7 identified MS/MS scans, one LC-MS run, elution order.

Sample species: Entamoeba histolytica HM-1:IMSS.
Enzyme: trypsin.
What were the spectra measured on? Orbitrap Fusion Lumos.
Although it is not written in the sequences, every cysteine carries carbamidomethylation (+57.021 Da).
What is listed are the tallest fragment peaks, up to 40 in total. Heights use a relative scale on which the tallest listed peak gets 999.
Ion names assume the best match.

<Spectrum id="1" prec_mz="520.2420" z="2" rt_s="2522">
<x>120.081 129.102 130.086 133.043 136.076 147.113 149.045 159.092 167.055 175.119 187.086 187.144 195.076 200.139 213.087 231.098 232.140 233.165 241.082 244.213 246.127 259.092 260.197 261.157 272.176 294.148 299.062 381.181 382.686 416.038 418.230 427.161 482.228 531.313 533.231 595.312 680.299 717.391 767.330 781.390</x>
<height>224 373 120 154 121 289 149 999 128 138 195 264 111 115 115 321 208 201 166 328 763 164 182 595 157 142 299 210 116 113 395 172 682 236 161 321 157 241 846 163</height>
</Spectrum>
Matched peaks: 159.092: imm W; 482.228: y4; 418.230: y4-64; 129.102: y1-18; 231.098: a2; 595.312: y5; 147.113: y1; 717.391: y6-64; 531.313: y5-64; 381.181: y3; 427.161: b3-18; 241.082: b2-18; 259.092: b2; 781.390: y6; 294.148: y2; 130.086: y1-17; 382.686: y6-17^2
First choice: EEWITSM[+15.9949]K
P(correct): 99%
Calculated mass: 1038.4692 Da | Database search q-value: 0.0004

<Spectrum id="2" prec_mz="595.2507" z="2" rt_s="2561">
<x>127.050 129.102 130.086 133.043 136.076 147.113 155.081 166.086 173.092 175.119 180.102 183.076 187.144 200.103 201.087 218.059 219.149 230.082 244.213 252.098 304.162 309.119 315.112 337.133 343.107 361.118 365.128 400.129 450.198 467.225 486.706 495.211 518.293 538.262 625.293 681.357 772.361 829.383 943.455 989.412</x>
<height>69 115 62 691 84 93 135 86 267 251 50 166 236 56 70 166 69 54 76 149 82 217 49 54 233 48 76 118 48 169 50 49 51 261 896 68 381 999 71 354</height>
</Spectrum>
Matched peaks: 829.383: y7; 625.293: y5; 133.043: imm C(cam); 772.361: y6; 989.412: y8; 173.092: a2; 538.262: y4; 175.119: y1; 343.107: b3-18; 467.225: y3; 183.076: b2-18; 218.059: int(CG); 400.129: b4-18; 136.076: imm Y; 304.162: y2; 365.128: int(CGF); 201.087: b2; 495.211: y8^2; 450.198: y3-17; 361.118: b3
First choice: EACGFSAYER
P(correct): 99%
Calculated mass: 1188.4870 Da | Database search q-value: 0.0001

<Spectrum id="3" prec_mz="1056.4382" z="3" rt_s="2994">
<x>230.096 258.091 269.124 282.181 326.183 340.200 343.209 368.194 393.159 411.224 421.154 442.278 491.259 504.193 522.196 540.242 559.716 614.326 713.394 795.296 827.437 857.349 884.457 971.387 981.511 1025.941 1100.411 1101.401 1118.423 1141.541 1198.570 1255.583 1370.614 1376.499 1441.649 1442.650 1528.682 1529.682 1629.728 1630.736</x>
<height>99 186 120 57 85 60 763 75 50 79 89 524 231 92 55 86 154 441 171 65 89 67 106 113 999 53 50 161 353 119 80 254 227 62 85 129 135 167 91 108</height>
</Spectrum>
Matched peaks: 981.511: y10; 343.209: y3; 442.278: y4; 614.326: y6; 1118.423: b10; 1255.583: y13; 491.259: y10^2; 1370.614: y14; 258.091: int(PC); 713.394: y7; 1529.682: y16+i; 1101.401: b10-17; 1528.682: y16; 1442.650: y15+i; 269.124: int(PGN); 1141.541: y11; 971.387: b9; 1630.736: y17+i; 884.457: y9; 230.096: int(PC-28); 1629.728: y17; 827.437: y8; 421.154: int(PCY); 540.242: int(PGNVGD); 1441.649: y15; 326.183: y3-17; 1198.570: y12; 411.224: b4; 368.194: int(PGNV); 857.349: b8; 282.181: b3; 1100.411: b10-18
First choice: APIEGNCDNM[+15.9949]PCYTSADGGCPGNVGDVPAR
P(correct): 99%
Calculated mass: 3166.2849 Da | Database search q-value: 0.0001

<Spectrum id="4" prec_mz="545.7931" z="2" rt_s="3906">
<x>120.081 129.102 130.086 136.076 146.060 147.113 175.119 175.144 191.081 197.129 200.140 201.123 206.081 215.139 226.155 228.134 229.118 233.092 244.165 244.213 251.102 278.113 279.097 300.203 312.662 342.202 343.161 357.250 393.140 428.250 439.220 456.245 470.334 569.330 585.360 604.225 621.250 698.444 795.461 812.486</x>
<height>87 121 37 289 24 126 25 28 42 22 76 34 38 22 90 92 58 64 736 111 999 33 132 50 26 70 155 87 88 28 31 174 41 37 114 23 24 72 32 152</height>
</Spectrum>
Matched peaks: 251.102: a2; 244.165: y2; 136.076: imm Y; 456.245: int(NIDI); 343.161: int(NID); 812.486: y7; 279.097: b2; 147.113: y1; 129.102: y1-18; 585.360: y5; 228.134: int(NI); 226.155: y2-18; 393.140: b3; 357.250: y3; 200.140: int(NI-28); 698.444: y6; 342.202: int(IDI); 229.118: int(ID); 470.334: y4; 130.086: y1-17; 201.123: int(ID-28); 278.113: int(YN); 795.461: y7-17; 621.250: b5; 604.225: b5-17
First choice: DYNIDIIPK
P(correct): 99%
Calculated mass: 1089.5706 Da | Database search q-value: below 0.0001

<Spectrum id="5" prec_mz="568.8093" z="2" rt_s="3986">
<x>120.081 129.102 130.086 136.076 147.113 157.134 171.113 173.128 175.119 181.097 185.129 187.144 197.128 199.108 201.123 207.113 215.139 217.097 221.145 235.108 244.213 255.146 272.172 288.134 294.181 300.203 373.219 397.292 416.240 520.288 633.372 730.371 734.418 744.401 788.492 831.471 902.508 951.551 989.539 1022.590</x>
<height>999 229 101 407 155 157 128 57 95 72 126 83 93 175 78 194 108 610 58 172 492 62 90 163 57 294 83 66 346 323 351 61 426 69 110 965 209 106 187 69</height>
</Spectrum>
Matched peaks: 120.081: imm F; 831.471: y7; 217.097: b2-18; 734.418: y6; 633.372: y5; 416.240: y7^2; 520.288: y4; 902.508: y8; 207.113: a2; 989.539: y9; 199.108: int(PT); 235.108: b2; 288.134: b3-18; 171.113: int(PT-28); 215.139: int(TL); 175.119: y1; 197.128: int(TL-18); 272.172: y2; 187.144: int(TL-28); 373.219: y3; 181.097: int(PT-18); 255.146: y2-17
First choice: FSAPTLFTPR
P(correct): 99%
Calculated mass: 1135.6026 Da | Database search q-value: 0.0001

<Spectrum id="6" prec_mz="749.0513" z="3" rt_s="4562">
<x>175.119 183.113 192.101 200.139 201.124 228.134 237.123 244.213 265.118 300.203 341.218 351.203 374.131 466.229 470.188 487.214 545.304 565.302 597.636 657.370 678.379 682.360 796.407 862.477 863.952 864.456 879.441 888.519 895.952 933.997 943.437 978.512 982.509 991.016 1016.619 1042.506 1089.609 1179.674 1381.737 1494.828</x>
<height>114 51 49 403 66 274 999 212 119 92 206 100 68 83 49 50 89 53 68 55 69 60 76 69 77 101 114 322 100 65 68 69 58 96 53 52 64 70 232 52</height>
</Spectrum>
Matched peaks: 237.123: a2; 888.519: y8; 1381.737: y12; 265.118: b2; 351.203: y3; 991.016: y18^2; 466.229: y4; 1179.674: y10; 678.379: y6; 374.131: int(NGSD); 201.124: int(IS); 933.997: y17^2; 682.360: y12-18^2; 982.509: y18-17^2; 565.302: y5; 1016.619: y9; 1494.828: y13; 183.113: int(IS-18)
First choice: TYNGSDLISDYKPILVDGFK
P(correct): 99%
Calculated mass: 2244.1314 Da | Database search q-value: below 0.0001
Probable second peptide in the scan: NILIHQLQELVM[+15.9949]NHQIER, 3+, precursor 748.74. Ions: 175.119: y1; 228.134: b2; 341.218: b3; 545.304: y4; 796.407: y6; 943.437: y7; 1042.506: y8; 1089.609: b9

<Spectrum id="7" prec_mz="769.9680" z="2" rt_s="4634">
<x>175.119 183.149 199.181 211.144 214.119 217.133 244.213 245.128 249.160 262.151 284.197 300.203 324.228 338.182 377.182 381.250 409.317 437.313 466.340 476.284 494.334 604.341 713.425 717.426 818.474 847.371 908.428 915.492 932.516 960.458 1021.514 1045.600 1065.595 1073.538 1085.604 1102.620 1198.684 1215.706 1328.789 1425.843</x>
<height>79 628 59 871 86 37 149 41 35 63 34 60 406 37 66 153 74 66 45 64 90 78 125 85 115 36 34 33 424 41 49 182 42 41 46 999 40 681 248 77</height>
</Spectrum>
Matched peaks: 1102.620: y10; 211.144: b2; 1215.706: y11; 183.149: a2; 932.516: y8; 324.228: b3; 1328.789: y12; 1045.600: y9; 381.250: int(PIIG); 713.425: y13^2; 818.474: y7; 494.334: b5; 717.426: y6; 175.119: y1; 604.341: y5; 1425.843: y13; 409.317: a4; 437.313: b4; 476.284: y4; 262.151: y2; 1085.604: y10-17; 466.340: a5; 1198.684: y11-17; 284.197: int(IIG); 915.492: y8-17
First choice: IPIIGINTLQTISR
P(correct): 99%
Calculated mass: 1537.9192 Da | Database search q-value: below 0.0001